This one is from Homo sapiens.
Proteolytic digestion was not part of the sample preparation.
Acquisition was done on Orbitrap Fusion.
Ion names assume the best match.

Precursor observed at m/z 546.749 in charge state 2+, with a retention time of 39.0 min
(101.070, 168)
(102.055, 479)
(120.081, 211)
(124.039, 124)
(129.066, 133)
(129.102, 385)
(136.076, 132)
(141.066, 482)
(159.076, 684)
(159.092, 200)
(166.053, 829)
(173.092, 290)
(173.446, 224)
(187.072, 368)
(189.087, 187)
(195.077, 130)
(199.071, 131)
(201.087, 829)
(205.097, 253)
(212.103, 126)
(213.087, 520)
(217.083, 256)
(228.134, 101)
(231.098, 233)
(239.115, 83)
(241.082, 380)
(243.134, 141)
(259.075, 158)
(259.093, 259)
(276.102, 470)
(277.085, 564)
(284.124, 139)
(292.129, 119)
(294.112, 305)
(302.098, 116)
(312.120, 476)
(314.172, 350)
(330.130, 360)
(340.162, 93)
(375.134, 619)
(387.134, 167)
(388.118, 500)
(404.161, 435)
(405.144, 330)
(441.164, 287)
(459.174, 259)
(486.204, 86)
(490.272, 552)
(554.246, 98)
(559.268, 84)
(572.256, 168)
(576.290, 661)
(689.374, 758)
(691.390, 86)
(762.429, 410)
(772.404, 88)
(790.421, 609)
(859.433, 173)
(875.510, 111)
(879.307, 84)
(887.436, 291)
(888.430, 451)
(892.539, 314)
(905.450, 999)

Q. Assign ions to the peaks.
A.
- y1, 166.053
- y2, 294.112
- b2, 259.093
- b3, 330.130
- b4, 459.174
- b5, 572.256
- y2-H2O, 276.102
- y2-NH3, 277.085
- y3-H2O, 404.161
- y3-NH3, 405.144
- b2-H2O, 241.082
- b3-H2O, 312.120
- b4-H2O, 441.164
- b5-H2O, 554.246
- a1, 102.055
- a2, 231.098
- int AEL, 314.172
- Q immonium, 101.070

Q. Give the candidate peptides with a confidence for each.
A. EEAELVQQM[Oxidation]
Probability correct: 99%

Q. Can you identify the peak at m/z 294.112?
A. m/z 294.112: y2, the last 2 residues (QM), charge 1+.

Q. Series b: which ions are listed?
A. b2, b3, b4 and b5.

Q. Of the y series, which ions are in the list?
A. y1 and y2.

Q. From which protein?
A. Transmembrane protein 120B (TMEM120B, A0PK00), residues 71 to 79.